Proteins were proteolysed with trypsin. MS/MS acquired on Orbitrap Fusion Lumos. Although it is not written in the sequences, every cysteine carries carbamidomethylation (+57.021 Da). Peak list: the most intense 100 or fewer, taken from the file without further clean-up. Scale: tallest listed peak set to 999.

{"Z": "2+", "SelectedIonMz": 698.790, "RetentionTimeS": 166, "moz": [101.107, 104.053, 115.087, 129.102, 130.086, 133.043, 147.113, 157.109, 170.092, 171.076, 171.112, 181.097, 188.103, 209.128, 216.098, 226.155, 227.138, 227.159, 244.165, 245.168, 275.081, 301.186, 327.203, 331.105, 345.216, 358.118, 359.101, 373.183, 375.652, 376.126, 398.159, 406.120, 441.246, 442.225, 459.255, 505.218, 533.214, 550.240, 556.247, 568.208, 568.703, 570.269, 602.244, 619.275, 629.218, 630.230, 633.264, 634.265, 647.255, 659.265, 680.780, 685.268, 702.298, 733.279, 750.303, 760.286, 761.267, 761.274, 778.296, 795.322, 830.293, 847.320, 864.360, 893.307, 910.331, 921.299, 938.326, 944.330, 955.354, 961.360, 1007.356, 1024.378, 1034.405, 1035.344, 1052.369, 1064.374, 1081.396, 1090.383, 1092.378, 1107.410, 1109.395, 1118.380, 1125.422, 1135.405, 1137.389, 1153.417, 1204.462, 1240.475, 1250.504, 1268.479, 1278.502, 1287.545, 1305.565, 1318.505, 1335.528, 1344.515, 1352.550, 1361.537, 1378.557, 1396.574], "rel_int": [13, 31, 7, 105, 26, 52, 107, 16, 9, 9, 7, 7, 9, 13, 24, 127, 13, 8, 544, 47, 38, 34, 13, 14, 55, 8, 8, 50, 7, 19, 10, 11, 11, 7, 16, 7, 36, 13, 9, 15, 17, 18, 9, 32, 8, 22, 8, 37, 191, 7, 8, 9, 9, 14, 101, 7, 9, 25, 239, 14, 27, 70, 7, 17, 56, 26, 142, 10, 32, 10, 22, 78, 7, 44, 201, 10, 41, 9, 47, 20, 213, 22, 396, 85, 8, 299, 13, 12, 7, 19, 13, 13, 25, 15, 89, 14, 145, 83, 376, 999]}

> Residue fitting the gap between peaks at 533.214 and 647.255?
Difference 114.041, in line with asparagine (N) (residue mass 114.043).

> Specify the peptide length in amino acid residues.
It has 11 residues.

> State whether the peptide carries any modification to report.
The answer is no.

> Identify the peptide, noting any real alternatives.
1. RSECNMCNTPK (prob. 0.99)

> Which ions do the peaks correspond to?
Imm-K 101.11
Imm-M 104.05
y1-H2O 129.10
y1-NH3 130.09
Imm-C(cam) 133.04
y1 147.11
y2-H2O 226.16
y2-NH3 227.14
y2-H2O isotope 227.16
y2 244.17
y2 isotope 245.17
y3-H2O 327.20
y3 345.22
internal CNT-H2O 358.12
b3 373.18
internal CNT 376.13
internal CNM 406.12
y4-H2O 441.25
y4-NH3 442.23
y4 459.26
a4 505.22
b4 533.21
b9-H2O^2 568.21
b9-NH3^2 568.70
b5-NH3 630.23
b5 647.26
a6 750.30
b6-H2O 760.29
b6-NH3 761.27
b6 778.30
a7 910.33
b7-NH3 921.30
b7 938.33
a8 1024.38
b8-NH3 1035.34
b8 1052.37
a9 1125.42
b9-H2O 1135.41
b9 1153.42
y10 1240.48
parent 1396.57

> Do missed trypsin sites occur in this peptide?
The enzyme failed to cut after R1, giving a count of 1.

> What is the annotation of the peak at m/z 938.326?
The ion observed at m/z 938.326 is b7. It represents the first 7 residues (RSECNMC), charge 1+.

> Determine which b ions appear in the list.
b3, b4, b5, b6, b7, b8 and b9.

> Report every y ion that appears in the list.
y1, y2, y3, y4 and y10.